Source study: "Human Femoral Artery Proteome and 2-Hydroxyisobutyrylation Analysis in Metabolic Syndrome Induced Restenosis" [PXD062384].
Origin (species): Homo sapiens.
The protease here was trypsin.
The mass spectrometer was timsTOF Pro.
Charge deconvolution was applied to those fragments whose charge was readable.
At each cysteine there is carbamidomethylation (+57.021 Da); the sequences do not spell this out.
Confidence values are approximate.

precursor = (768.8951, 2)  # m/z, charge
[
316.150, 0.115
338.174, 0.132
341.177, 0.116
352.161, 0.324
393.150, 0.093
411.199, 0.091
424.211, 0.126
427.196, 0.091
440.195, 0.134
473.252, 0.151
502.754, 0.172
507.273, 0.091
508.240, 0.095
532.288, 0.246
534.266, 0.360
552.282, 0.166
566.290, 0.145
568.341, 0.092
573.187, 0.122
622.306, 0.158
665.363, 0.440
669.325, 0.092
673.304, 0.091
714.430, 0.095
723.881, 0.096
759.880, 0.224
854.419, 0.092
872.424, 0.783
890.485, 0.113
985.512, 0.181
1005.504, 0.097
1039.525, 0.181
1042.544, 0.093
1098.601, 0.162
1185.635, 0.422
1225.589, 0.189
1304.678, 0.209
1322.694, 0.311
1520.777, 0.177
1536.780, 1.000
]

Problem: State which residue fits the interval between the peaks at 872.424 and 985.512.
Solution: The difference is 113.088, which corresponds to leucine or isoleucine (L/I), residue mass 113.084.

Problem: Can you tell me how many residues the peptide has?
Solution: It has 13 residues.

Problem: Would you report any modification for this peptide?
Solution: Yes. What should be reported: deamidation on N1.

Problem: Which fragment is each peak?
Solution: 352.161: b3; 532.288: y4; 534.266: b5-H2O; 552.282: b5; 622.306: b11^2+; 665.363: b6; 759.880: precursor-H2O^2+; 854.419: y7-H2O; 872.424: y7; 890.485: b8; 985.512: y8; 1005.504: b9; 1098.601: y9; 1185.635: y10; 1225.589: b11-H2O; 1304.678: y11-H2O; 1322.694: y11; 1536.780: precursor

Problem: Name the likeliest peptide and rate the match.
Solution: N(+0.98)VHSILPQDHTFK (high, 95%)

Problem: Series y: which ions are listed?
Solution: y4, y7, y8, y9, y10 and y11.

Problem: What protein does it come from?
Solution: MAM domain-containing protein 2 (MAMDC2, Q7Z304), residues 199 to 211.